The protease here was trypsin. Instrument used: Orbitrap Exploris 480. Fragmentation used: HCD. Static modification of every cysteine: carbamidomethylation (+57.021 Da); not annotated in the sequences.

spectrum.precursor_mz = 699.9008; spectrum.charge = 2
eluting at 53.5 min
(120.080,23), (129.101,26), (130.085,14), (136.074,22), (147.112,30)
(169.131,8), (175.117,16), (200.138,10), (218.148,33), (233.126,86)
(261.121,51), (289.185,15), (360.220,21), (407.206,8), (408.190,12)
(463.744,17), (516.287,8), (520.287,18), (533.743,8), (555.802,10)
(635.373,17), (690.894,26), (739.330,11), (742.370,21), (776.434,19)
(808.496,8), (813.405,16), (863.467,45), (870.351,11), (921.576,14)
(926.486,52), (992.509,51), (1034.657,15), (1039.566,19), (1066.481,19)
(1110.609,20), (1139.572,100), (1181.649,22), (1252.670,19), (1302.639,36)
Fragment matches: y1 (147.112), y2 (218.148), y3 (289.185), y4 (360.220), y12++ (635.373), b6 (742.370), b7 (813.405), b7++ (407.206), b8 (926.486), b8++ (463.744), b9 (1039.566), b9++ (520.287), b10 (1110.609), b10++ (555.802), b11 (1181.649), b12 (1252.670), y1-H2O (129.101), y1-NH3 (130.085), y2-H2O (200.138), p-H2O++ (690.894)
Best candidate: ERDLLDALIAAAK
Match probability: 99%
PTMs: none | Formula: C61H107N17O20 | Calculated mass: 1397.7878 Da | Precursor error: -0.6 ppm | Explained intensity: 42% | Backbone bonds with an ion: 8 of 12 | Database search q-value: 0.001 | Precursor neutral mass: 1397.787 Da